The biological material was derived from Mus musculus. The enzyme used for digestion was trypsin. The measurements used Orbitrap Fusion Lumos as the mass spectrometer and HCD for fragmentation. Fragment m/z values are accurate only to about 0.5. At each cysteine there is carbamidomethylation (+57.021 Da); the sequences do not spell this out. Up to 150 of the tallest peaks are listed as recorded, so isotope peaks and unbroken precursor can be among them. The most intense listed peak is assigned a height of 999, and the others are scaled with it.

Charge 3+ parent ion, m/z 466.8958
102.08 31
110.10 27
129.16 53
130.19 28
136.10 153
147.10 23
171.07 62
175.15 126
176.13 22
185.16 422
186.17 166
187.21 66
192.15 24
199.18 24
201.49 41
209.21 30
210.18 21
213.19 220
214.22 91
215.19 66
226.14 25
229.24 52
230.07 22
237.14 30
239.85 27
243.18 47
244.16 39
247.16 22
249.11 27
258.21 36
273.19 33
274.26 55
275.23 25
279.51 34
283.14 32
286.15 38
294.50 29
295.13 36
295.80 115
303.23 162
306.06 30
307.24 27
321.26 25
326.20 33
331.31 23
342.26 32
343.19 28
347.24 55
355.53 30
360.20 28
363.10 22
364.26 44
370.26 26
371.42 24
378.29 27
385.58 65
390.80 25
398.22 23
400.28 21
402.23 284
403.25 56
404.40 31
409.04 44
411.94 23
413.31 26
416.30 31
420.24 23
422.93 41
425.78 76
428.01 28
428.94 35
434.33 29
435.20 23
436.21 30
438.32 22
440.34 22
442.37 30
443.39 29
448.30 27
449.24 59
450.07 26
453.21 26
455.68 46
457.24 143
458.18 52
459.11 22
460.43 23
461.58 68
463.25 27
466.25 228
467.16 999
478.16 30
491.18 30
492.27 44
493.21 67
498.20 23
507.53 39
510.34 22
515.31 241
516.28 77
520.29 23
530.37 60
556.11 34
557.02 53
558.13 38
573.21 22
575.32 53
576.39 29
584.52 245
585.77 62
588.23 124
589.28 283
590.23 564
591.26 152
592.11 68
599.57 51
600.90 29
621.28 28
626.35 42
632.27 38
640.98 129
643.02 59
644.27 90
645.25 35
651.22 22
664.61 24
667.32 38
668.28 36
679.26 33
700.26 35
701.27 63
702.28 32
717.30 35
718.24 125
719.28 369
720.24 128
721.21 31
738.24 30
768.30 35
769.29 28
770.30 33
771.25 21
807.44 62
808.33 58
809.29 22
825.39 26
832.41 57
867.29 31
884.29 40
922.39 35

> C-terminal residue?
Arginine, R.

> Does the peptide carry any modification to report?
No reportable modification.

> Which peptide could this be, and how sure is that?
NPQHDYELVQR (confident)

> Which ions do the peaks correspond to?
* 175.15 = y1
* 303.23 = y2
* 402.23 = y3
* 515.31 = y4
* 644.27 = y5
* 807.44 = y6
* 922.39 = y7
* 530.37 = y8++
* 643.02 = y10++
* 884.29 = b7
* 449.24 = a4
* 110.10 = imm(H)
* 136.10 = imm(Y)
* 403.25 = y3 M+1
* 516.28 = y4 M+1
* 645.25 = y5 M+1

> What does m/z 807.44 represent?
That peak, m/z 807.44, is y6: the last 6 residues (YELVQR), charge 1+.

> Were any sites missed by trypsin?
No, none.